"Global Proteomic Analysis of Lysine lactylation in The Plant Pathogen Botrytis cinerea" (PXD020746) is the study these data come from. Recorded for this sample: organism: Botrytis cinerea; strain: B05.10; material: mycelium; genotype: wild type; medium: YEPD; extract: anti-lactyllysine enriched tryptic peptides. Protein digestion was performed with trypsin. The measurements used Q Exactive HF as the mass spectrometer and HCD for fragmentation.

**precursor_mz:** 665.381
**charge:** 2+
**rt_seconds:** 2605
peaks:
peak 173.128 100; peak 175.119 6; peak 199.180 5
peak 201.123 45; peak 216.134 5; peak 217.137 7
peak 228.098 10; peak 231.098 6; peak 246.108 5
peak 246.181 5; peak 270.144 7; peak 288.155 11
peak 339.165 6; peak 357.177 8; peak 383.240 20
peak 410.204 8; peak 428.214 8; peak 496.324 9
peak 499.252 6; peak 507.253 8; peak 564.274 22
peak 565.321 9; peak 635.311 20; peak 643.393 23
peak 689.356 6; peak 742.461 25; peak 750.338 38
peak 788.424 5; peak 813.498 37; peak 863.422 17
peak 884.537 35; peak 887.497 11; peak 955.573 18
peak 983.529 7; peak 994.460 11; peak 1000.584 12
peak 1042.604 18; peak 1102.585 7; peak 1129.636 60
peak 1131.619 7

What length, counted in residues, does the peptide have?
Length: 13 residues.

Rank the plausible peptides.
1) SISSAAAVFLHVK	high, 99%

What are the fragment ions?
173.13: a_2, 201.12: b_2, 228.10: int SSA-H2O, 246.11: int SSA, 246.18: y_2, 270.14: b_3-H2O, 288.16: b_3, 357.18: b_4-H2O, 383.24: y_3, 428.21: b_5-H2O, 496.32: y_4, 499.25: b_6-H2O, 565.32: y_11++, 643.39: y_5, 742.46: y_6, 813.50: y_7, 884.54: y_8, 955.57: y_9, 1042.60: y_10, 1129.64: y_11

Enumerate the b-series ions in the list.
b2 and b3.

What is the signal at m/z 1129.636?
m/z 1129.636 is identified as y_11, representing the last 11 residues (SSAAAVFLHVK), charge 1+.

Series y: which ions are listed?
y2, y3, y4, y5, y6, y7, y8, y9, y10 and y11.

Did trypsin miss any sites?
None were missed.